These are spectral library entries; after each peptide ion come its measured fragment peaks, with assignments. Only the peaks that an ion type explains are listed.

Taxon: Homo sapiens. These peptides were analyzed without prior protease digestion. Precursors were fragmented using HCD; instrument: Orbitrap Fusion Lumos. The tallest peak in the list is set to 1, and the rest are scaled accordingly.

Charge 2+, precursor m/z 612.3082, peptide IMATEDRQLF
120.0808   0.131 [immonium F], 155.0815   0.028 [AT-H2O internal], 166.0862   0.069 [y1]
173.0921   0.025 [AT internal], 217.1369   0.521 [a2], 245.1319   0.227 [b2]
316.1691   0.048 [b3], 563.3306   0.061 [y4], 678.3586   0.119 [y5]
807.3973   0.121 [y6], 908.4468   0.324 [y7], 917.4514   0.028 [a8]
945.4444   0.123 [b8], 961.4736   0.062 [y8-H2O], 979.4842   1.000 [y8]
1030.5387   0.034 [a9], 1058.5276   0.030 [b9], 1092.5120   0.030 [y9-H2O]
1110.5242   0.288 [y9]
Confidence: 99%

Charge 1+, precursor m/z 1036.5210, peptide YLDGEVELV
136.0757   0.781 [immonium Y], 231.1699   0.148 [y2], 249.1593   0.530 [a2]
277.1545   0.378 [b2], 284.0872   0.126 [DGE-H2O internal], 286.1399   0.402 [LDG internal]
302.0981   1.000 [DGE internal], 342.2018   0.180 [y3-H2O], 392.1823   0.523 [b3]
401.1671   0.560 [DGEV internal], 415.1818   0.387 [LDGE internal], 449.2029   0.202 [b4]
550.2509   0.257 [a5], 560.2351   0.200 [b5-H2O], 578.2448   0.322 [b5]
677.3134   0.137 [b6], 806.3555   0.178 [b7]
Confidence: 99%

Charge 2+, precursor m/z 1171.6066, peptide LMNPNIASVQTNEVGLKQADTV
212.1029   1.000 [NP internal], 217.1367   0.372 [a2], 245.1319   0.363 [b2]
246.0907   0.125 [MN internal], 325.1866   0.647 [PNI internal], 326.1461   0.245 [NPN internal]
359.1744   0.429 [b3], 396.2237   0.364 [PNIA internal], 427.2665   0.103 [GLKQ internal]
439.2294   0.258 [NPNI internal], 456.2278   0.107 [b4], 515.2451   0.118 [y5-H2O]
533.2573   0.119 [y5], 553.2438   0.221 [b5-NH3], 570.2694   0.271 [b5]
655.3616   0.108 [a6], 661.3514   0.665 [y6], 666.3279   0.283 [b6-NH3]
683.3553   0.371 [b6], 737.3642   0.145 [b7-NH3], 754.3943   0.169 [b7]
774.4362   0.143 [y7], 813.4430   0.120 [y8-H2O], 831.4572   0.894 [y8]
930.5267   0.265 [y9], 984.0143   0.174 [y19-NH3²⁺], 992.5219   0.208 [y19²⁺]
993.0212   0.344 [y19²⁺ iso1], 1059.5681   0.107 [y10], 1173.6099   0.257 [y11]
1274.6586   0.367 [y12], 1385.6957   0.401 [y13-NH3], 1402.7173   0.444 [y13]
1501.7830   0.228 [y14], 1570.7988   0.102 [y15-H2O], 1571.7975   0.121 [y15-NH3]
1588.8169   0.585 [y15], 1642.8386   0.153 [y16-NH3], 1659.8550   0.688 [y16]
1772.9391   0.100 [y17], 1773.9442   0.135 [y17 iso1]
Confidence: 99%

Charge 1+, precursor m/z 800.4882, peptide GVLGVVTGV
129.1024   0.263 [a2], 157.0972   0.123 [b2], 242.1861   0.082 [a3]
256.1654   0.164 [GVV internal], 258.1449   0.106 [y3-H2O], 270.1810   0.391 [b3]
276.1553   0.230 [y3], 299.2073   0.180 [a4], 327.2026   0.957 [b4]
357.2129   0.255 [y4-H2O], 369.2499   0.131 [VLGV internal], 375.2237   0.090 [y4]
398.2759   1.000 [a5], 426.2709   0.899 [b5], 497.3444   0.298 [a6]
513.3036   0.087 [y6-H2O], 525.3417   0.134 [b6], 626.3845   0.114 [b7]
Confidence: 99%

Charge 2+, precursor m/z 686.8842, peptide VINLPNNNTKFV
120.0809   0.124 [immonium F], 185.1649   0.511 [a2], 200.1394   0.199 [IN-CO internal]
212.1029   0.035 [PN internal], 213.1598   0.317 [b2], 228.1343   0.174 [IN internal]
265.1550   0.091 [y2], 326.1463   0.030 [PNN internal], 327.2026   0.855 [b3]
341.2183   0.035 [INL internal], 393.2495   0.044 [y3], 412.2917   0.069 [a4]
440.1894   0.084 [PNNN internal], 440.2872   0.066 [b4], 444.1868   0.038 [NNNT internal]
467.2447   0.089 [y8²⁺], 494.2974   0.031 [y4], 541.2367   0.098 [PNNNT internal]
669.3312   0.242 [PNNNTK internal], 722.3859   0.040 [y6], 836.4296   0.053 [y7]
915.4682   0.048 [y8-H2O], 916.4561   0.146 [y8-NH3], 933.4794   1.000 [y8]
1029.5392   0.033 [y9-NH3], 1046.5640   0.157 [y9], 1143.5829   0.054 [y10-NH3]
1160.6075   0.320 [y10]
Confidence: 99%

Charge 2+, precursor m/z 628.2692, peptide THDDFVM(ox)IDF
110.0710   0.063 [immonium H], 120.0809   0.362 [immonium F], 166.0864   0.450 [y1]
201.1231   0.072 [ID-CO internal], 211.1197   0.028 [a2], 229.1183   0.194 [ID internal]
233.1318   0.115 [M(ox)I-CO internal], 239.1142   0.130 [b2], 247.1105   0.034 [VM(ox) internal]
261.1267   0.121 [M(ox)I internal], 263.1028   0.066 [y2-H2O], 281.1133   0.440 [y2]
354.1415   0.071 [b3], 358.1559   0.061 [b6²⁺], 376.1544   0.180 [M(ox)ID internal]
431.6736   0.125 [b7²⁺], 469.1680   0.115 [b4], 588.2397   0.143 [a5]
598.2260   0.049 [b5-H2O], 616.2365   0.477 [b5], 687.3083   0.116 [a6]
697.3008   0.101 [b6-H2O], 715.3051   1.000 [b6], 798.3455   0.110 [b7-CH4SO]
844.3293   0.082 [b7-H2O], 862.3401   0.670 [b7], 911.4251   0.031 [b8-CH4SO]
947.4314   0.039 [a8], 975.4284   0.114 [b8], 1026.4540   0.060 [b9-CH4SO]
1090.4485   0.164 [b9]
Confidence: 99%